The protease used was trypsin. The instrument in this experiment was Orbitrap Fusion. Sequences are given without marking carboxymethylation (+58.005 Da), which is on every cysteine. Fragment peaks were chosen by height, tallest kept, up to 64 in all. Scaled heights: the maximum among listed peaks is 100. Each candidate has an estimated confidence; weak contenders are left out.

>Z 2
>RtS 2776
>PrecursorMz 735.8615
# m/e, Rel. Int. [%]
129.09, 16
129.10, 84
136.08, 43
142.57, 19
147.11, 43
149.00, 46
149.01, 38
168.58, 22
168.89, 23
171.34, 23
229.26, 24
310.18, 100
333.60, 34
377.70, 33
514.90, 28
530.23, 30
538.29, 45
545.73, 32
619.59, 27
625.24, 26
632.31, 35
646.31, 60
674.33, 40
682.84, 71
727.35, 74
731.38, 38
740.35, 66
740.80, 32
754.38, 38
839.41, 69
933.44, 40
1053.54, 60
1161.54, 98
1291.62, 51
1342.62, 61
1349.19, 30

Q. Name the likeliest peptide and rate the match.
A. KCQTLVSDIDYK, very strong, 99%

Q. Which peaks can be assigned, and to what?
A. y1 (147.11) | y2 (310.18) | y4 (538.29) | y6 (740.35) | y7 (839.41) | y9 (1053.54) | y11 (1342.62) | b5 (632.31) | b6 (731.38) | b8 (933.44) | b10 (1161.54) | y1-H2O (129.10) | parent-NH3(2+) (727.35) | imm Y (136.08)

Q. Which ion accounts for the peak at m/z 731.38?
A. For m/z 731.38, the assignment is b6: the first 6 residues (KCQTLV), charge 1+.

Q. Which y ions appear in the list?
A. y1, y2, y4, y6, y7, y9 and y11.

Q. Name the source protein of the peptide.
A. SH3 domain-containing protein (A0A8D1MNM1), residues 2609 to 2620 (other genes whose proteins hold it: 40).

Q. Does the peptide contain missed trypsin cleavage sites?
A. The missed-cleavage count is 1, with no cut after K1.